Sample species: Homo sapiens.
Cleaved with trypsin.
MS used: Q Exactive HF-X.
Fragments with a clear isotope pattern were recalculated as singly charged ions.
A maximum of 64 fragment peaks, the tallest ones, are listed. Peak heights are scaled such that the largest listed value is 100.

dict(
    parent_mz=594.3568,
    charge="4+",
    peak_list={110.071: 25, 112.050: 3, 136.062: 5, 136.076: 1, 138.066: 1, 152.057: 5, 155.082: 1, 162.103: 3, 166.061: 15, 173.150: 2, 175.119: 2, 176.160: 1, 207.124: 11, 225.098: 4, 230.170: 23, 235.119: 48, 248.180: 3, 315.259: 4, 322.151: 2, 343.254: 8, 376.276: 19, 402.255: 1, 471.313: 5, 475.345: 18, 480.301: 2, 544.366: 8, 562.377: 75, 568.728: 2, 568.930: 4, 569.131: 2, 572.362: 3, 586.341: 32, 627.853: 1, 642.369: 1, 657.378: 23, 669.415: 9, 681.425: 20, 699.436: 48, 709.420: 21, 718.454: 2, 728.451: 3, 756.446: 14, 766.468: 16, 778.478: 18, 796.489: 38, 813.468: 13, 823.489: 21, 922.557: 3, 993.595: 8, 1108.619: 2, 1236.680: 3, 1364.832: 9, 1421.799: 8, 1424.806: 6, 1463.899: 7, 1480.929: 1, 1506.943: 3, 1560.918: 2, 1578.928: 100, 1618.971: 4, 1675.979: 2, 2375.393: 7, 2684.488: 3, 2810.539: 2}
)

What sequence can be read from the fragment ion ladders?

The precursor has m/z 594.3568 and charge 4+, which gives a neutral mass of 2373.398 Da.

y series, C-terminal end first, starting from the mass of water plus a proton (19.018):
y1 376.276: +357.258 = K(+229.16)
y2 475.345: +99.069 = V
y3 562.377: +87.032 = S
y4 699.436: +137.059 = H
y5 796.489: +97.053 = P
y 1618.971: +822.482 = an unresolved gap
End of the y ladder to MH+: 755.43 = an unresolved gap

For the b series, read from the N-terminus and start from a proton (1.007):
b1 343.254: +342.247 = L/I with the terminal +229.16
b2 471.313: +128.059 = Q
b3 586.341: +115.028 = D
b4 657.378: +71.037 = A
b5 756.446: +99.068 = V
b6 813.468: +57.022 = G
b 1364.832: +551.364 = an unresolved gap
b 1463.899: +99.067 = V
b 1578.928: +115.029 = D
b 1675.979: +97.051 = P

Sequence with mass gaps: (+229.16)-LQDAVG<gap 551.364>VDPHSVK(+229.16). Each L may be isoleucine.

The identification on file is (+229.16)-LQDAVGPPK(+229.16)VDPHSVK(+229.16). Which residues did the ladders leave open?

551.364 Da is PPK(+229.16), whose residues add up to 551.363.
Total: 2373.399 Da calculated, 2373.398 Da from the precursor.

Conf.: 99%
Fragment annotation: {"immonium H": 110.071, "internal-GP": 155.082, "internal-PH-CO": 207.124, "internal-HS": 225.098, "tag ion": 230.170, "internal-PH": 235.119, "a1": 315.259, "internal-PHS": 322.151, "b1": 343.254, "y1": 376.276, "b2": 471.313, "y2": 475.345, "y3-H2O": 544.366, "y3": 562.377, "internal-K(+229.16)VD": 572.362, "b3": 586.341, "b4": 657.378, "internal-PK(+229.16)VD": 669.415, "y4-H2O": 681.425, "y4": 699.436, "a5": 728.451, "b5": 756.446, "internal-PPK(+229.16)VD": 766.468, "y5-H2O": 778.478, "y5": 796.489, "b6": 813.468, "b9": 1364.832, "b10": 1463.899, "b11-H2O": 1560.918, "b11": 1578.928, "y11": 1618.971, "b12": 1675.979}